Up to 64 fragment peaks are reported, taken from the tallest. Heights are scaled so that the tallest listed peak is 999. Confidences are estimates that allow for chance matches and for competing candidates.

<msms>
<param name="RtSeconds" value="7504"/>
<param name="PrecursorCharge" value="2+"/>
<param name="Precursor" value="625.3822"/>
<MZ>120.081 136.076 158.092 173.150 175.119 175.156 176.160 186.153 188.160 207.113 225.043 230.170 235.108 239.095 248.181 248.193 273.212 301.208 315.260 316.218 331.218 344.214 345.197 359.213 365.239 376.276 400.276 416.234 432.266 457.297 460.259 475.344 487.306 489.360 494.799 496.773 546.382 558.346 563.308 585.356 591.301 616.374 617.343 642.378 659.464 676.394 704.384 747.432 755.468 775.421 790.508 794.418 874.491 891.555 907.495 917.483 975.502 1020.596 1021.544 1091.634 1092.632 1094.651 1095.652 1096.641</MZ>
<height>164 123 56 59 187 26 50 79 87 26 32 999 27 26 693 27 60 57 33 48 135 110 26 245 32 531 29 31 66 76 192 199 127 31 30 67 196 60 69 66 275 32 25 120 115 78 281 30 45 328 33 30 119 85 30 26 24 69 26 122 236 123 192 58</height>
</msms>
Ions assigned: y1 +K[+229.1629] (376.28), y2 +V (475.34), y3 +A (546.38), y4 +L (659.46), y5 +M (790.51), y6 +T (891.56), b1 +[+229.1629]-E (359.21), b2 +T (460.26), b3 +M (591.30), b4 +L (704.38), b5 +A (775.42), b6 +V (874.49), a1 (331.22), a2 (432.27), a3 (563.31), a4 (676.39), a5 (747.43), precursor-H2O++ (616.37), tag ion (230.17)
Possible peptides:
  [+229.1629]-ETMLAVK[+229.1629]	high
PTMs: a TMT 6/10/11-plex tag on the N-terminus and a TMT 6/10/11-plex tag on K7; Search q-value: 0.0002

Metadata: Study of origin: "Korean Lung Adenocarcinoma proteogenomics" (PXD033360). Organism of origin: Homo sapiens. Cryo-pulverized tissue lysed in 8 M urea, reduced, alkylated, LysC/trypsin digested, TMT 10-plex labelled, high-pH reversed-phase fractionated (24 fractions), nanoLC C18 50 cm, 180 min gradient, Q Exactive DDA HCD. Conditions of this sample: material: lung tissue; clinical group: never-smoker lung adenocarcinoma without EGFR or ALK alteration; extract: tryptic peptides, high-pH reversed-phase fraction, global proteome; fraction: 4. The peptides result from digestion with trypsin. Instrument used: Q Exactive. Fragmentation used: HCD.